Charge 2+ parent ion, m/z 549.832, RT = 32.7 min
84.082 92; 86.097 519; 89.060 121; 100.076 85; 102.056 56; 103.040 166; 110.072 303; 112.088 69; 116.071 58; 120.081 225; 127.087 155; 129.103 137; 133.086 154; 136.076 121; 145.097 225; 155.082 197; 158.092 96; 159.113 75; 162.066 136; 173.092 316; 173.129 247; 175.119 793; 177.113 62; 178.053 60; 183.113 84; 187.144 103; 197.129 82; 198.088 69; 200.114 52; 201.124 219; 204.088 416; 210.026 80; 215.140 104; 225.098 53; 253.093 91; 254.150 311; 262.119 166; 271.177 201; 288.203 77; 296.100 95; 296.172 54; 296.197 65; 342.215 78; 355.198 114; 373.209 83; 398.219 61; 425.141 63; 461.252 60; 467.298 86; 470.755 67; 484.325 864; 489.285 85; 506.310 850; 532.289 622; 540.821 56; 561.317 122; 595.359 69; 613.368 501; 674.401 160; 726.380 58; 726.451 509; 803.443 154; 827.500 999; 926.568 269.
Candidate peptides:
1) ATVTLEPVIR (confidence 99%)
Modifications: none
Chemical formula: C49H87N13O15
Cleavages seen: 7 of 9
Protein: Putative Peroxiredoxin OsmC (NITINOP_0649, A0A0S4KR12)
Measured neutral mass: 1097.649 Da
Residues the ladder does not order: A1-T2, P7-V8
Peak identities:
y7+	827.500
y4+	484.325
y1+	175.119
imm. L/I	86.097
y6+	726.451
y5+	613.368
b2+	173.092
b3-H2O+	254.150
y8+	926.568
internal TV-CO	173.129
a2+	145.097
internal TV	201.124
y2-NH3+	271.177
b2-H2O+	155.082
b4-H2O+	355.198
internal TL	215.140
internal TL-CO	187.144
y1-NH3+	158.092
y4-NH3+	467.298
internal TV-H2O	183.113
b4+	373.209
internal PV	197.129
y2+	288.203
y5-H2O+	595.359
imm. R-NH3	112.088
precursor-H2O++	540.821
imm. E	102.056

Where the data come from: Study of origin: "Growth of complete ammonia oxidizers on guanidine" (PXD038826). Organism of origin: Candidatus Nitrospira inopinata. The digestion used trypsin. MS instrument: Q Exactive HF | fragmentation: HCD.